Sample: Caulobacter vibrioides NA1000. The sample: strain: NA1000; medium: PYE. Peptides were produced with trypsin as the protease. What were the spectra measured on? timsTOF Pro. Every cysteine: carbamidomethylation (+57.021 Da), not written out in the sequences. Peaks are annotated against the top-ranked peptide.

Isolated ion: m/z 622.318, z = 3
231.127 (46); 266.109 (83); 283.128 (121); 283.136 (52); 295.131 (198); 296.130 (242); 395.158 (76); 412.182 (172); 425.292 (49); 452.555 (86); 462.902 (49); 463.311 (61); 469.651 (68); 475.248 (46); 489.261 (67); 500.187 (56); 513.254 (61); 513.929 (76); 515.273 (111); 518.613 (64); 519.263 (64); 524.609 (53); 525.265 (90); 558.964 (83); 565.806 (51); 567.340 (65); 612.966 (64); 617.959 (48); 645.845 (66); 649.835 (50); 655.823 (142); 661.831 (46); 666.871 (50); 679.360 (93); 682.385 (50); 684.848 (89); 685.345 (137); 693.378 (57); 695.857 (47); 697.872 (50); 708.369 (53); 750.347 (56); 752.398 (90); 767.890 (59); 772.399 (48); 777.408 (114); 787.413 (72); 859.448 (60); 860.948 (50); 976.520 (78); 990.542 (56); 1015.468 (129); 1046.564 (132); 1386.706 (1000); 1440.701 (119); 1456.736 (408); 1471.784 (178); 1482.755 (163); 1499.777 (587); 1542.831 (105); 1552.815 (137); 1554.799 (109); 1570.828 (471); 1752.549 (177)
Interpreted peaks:
* 295.131 = y2
* 283.136 = b3
* 412.182 = b4
* 525.265 = b5
* 1386.706 = b13
* 1499.777 = b14
* 1570.828 = b15
* 859.448 = b16^2
* 661.831 = y12-H2O^2
* 266.109 = b3-NH3
* 395.158 = b4-NH3
* 684.848 = b13-H2O^2
* 685.345 = b13-NH3^2
* 1482.755 = b14-NH3
* 1552.815 = b15-H2O
* 777.408 = b15-NH3^2
* 1471.784 = a14
* 1542.831 = a15
Peptide candidates:
1. NPAELPHKDLGVDIAFE - 65%
2. other - 35%
Observed mass: 1863.932 Da